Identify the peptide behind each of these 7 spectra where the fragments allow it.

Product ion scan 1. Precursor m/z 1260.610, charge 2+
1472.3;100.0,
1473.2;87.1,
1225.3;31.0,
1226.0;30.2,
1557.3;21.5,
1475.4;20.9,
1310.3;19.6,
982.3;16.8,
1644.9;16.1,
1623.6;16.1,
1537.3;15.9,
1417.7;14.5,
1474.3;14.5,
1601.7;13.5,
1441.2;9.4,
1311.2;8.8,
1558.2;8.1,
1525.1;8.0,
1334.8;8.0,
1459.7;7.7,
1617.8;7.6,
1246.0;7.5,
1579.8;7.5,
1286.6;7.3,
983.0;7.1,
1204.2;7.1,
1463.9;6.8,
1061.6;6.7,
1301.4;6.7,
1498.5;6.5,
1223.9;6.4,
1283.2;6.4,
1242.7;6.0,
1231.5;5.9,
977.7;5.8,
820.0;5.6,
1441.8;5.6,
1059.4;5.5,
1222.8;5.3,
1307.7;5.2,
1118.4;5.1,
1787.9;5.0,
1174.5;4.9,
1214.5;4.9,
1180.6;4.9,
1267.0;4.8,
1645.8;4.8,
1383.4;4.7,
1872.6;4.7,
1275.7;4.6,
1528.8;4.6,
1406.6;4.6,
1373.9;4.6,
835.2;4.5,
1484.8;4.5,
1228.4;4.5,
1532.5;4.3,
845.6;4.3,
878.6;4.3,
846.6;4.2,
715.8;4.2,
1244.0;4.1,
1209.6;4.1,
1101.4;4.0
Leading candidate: no reliable match
Precursor neutral mass: 2519.205 Da

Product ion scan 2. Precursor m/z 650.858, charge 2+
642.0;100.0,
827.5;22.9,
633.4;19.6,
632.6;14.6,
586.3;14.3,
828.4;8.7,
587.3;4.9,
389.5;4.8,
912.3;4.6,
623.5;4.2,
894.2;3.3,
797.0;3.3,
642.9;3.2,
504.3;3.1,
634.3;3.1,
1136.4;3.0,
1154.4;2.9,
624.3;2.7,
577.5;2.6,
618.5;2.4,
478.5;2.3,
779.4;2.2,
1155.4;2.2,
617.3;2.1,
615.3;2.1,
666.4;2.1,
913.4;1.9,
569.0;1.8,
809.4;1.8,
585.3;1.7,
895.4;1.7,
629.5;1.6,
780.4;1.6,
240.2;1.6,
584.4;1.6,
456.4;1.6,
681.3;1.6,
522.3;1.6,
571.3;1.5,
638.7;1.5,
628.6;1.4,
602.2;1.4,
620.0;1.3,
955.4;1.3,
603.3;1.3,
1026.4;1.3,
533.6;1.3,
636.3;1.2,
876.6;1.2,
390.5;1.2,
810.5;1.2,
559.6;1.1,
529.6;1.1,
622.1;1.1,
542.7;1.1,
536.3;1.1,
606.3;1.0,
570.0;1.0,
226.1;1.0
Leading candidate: ESEKPIIDNKK
ID confidence: 0.99
Protein: Calponin-homology (CH) domain-containing protein (BEMITA_LOCUS11380, A0A9P0CGX5); Precursor neutral mass: 1299.701 Da; Residues the ladder does not order: S2-E3, P5-I6, N9-K11
Marked peaks:
389.5	y3
390.5	y3 isotope
478.5	y8(2+)
504.3	y4
586.3	y10(2+)
617.3	y5
642.0	p-H2O(2+)
666.4	b6-H2O
779.4	b7-H2O
827.5	y7
828.4	y7 isotope
912.3	b8
913.4	b8 isotope
1136.4	b10-H2O

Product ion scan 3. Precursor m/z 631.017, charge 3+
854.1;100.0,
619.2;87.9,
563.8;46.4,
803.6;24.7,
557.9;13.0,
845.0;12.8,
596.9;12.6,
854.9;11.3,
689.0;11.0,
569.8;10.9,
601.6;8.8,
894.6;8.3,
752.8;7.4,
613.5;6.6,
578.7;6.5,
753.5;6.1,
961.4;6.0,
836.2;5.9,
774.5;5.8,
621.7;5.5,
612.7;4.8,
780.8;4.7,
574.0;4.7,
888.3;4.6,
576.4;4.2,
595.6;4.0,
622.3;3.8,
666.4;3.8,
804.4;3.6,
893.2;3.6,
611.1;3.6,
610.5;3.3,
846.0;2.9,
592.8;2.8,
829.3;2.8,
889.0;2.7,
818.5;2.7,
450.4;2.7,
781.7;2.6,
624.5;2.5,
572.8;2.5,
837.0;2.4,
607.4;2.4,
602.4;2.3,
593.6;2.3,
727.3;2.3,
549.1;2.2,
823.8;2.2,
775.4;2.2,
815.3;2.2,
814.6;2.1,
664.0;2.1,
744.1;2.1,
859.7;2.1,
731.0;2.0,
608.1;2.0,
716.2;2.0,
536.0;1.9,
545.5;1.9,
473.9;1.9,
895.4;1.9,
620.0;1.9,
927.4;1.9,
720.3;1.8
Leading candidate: ALTTQTESLKEITNITK
ID confidence: 0.90
Protein: Uncharacterized protein (BEMITA_LOCUS12434, A0A9P0AL26); Precursor neutral mass: 1890.029 Da; Residues the ladder does not order: A1-L2, T4-Q5, T6-K10, E11-I12, T13-K17
Marked peaks:
563.8	y15-H2O(3+)
569.8	y15(3+)
576.4	y5
601.6	b11(2+) or y16-H2O(3+)
689.0	y12(2+)
803.6	y14(2+)
818.5	y7
845.0	y15-H2O(2+)
854.1	y15(2+)

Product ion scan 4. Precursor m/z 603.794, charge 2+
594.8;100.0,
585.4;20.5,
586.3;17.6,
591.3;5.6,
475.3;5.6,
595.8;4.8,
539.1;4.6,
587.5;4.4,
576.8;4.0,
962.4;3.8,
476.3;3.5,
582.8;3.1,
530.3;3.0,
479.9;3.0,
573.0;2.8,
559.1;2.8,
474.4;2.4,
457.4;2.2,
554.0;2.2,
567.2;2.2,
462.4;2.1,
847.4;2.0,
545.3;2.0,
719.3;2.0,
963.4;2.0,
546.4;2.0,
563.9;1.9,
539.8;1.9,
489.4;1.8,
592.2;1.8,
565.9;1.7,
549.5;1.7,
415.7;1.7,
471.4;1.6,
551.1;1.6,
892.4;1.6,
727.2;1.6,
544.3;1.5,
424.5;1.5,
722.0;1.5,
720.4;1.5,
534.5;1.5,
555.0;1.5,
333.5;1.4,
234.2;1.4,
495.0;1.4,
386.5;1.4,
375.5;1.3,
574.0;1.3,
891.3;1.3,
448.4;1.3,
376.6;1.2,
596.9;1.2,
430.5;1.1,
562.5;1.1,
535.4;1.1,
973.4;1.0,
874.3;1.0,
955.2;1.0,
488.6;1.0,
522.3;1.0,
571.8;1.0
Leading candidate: ETEQKEEVSK
ID confidence: 0.95
Protein: Gelsolin-related protein (BEMITA_LOCUS9370, A0A7S5HGL8); Precursor neutral mass: 1205.573 Da; Residues the ladder does not order: E1-E3, E7-K10
Marked peaks:
462.4	y4
591.3	y5
592.2	y5 isotope
594.8	p-H2O(2+)
719.3	y6
847.4	y7

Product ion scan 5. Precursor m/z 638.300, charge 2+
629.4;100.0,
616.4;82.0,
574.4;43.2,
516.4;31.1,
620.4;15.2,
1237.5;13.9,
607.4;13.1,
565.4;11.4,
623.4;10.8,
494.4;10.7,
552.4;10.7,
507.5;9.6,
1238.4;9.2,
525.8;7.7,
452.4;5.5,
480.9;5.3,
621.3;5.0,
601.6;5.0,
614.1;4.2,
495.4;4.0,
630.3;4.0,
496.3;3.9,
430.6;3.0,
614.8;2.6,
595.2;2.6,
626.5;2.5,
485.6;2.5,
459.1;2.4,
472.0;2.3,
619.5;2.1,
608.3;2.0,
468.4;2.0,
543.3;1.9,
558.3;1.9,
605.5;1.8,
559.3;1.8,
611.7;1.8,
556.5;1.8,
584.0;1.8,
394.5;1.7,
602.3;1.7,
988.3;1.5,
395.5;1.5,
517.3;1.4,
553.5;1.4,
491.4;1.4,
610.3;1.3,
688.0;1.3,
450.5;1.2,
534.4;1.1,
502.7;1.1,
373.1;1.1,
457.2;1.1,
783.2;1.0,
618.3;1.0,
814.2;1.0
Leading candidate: no reliable match
Precursor neutral mass: 1274.585 Da

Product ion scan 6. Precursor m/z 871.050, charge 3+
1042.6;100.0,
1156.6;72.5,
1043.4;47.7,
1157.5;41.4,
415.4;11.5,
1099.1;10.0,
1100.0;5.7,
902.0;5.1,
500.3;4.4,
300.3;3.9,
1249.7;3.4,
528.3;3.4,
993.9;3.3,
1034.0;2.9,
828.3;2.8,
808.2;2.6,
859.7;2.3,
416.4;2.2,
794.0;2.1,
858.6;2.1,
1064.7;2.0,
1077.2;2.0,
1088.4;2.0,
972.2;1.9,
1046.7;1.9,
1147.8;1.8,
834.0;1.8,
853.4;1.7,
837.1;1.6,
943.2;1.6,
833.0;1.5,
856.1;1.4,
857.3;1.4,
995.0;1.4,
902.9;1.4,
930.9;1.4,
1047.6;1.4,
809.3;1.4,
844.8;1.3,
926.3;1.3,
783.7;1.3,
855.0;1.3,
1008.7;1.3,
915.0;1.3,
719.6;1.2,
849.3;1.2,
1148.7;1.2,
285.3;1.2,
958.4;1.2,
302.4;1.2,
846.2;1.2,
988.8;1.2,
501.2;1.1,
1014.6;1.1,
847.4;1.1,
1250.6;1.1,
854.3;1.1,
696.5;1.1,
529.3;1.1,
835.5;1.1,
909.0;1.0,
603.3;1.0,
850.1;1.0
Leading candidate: unassigned
Precursor neutral mass: 2610.128 Da

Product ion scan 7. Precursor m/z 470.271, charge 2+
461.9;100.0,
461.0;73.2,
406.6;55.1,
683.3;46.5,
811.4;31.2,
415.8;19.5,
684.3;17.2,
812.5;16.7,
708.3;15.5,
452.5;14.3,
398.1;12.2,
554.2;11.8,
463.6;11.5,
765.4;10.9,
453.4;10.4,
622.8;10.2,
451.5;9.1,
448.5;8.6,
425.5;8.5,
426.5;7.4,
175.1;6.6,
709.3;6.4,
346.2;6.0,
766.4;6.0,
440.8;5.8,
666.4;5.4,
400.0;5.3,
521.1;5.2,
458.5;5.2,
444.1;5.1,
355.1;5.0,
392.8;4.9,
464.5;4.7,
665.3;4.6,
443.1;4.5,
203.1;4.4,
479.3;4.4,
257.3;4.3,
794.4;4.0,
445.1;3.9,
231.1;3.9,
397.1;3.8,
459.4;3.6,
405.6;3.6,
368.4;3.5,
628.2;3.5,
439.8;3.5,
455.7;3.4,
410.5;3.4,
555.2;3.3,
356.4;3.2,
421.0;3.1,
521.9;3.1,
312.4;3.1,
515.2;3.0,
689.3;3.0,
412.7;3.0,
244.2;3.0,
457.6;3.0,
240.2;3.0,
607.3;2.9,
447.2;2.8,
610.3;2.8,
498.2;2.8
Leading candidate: KKEEHLR
ID confidence: 0.80
Precursor neutral mass: 938.527 Da
Marked peaks:
175.1	y1
240.2	b2-NH3
257.3	b2
406.6	y6(2+)
461.0	p-H2O(2+)
498.2	b4-NH3
515.2	b4
554.2	y4
555.2	y4 isotope
665.3	y5-H2O
683.3	y5
684.3	y5 isotope
765.4	b6
766.4	b6 isotope
794.4	y6-NH3
811.4	y6
812.5	y6 isotope

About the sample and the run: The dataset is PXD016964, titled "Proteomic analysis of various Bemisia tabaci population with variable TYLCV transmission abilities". Organism: Bemisia tabaci. Whole-body proteomes of nine laboratory-reared whitefly populations from two cryptic species (MEAM1 and MED) differing in their ability to transmit Tomato yellow leaf curl virus were compared. The aim was to find insect and bacterial symbiont proteins associated with efficient virus transmission, with three biological and three technical replicates per population. Sample conditions: material: whole adult insects; medium: cotton seedlings. Protein digestion was performed with trypsin. Instrument: LTQ Orbitrap Velos. Expect fragment mass errors of up to 0.5 m/z.